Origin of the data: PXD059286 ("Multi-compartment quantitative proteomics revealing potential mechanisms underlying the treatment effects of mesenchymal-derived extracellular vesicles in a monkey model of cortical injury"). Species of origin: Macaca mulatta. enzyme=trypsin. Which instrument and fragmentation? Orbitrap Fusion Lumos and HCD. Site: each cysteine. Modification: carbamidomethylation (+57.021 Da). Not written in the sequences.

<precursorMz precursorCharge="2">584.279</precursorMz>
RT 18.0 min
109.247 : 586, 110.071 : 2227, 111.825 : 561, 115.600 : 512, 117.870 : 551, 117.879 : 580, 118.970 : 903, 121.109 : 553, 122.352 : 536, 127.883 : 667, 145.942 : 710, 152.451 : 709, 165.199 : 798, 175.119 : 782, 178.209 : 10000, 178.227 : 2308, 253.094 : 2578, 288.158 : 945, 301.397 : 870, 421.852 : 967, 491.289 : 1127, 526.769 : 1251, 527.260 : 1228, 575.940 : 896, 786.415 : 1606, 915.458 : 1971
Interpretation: DHEGTHSTKR
Chance of being right: 99%
Mods: none; Chemical formula: C46H74N18O18; Calculated monoisotopic mass: 1166.5428 Da; Intensity explained: 32%; Bonds covered: 5 of 9; Neutral mass: 1166.543 Da; Order not shown by the fragments: G4-H6, S7-K9
Explained peaks: 253.094 b2 | 110.071 immonium H | 915.458 y8 | 786.415 y7 | 526.769 y9++ | 491.289 y4 | 175.119 y1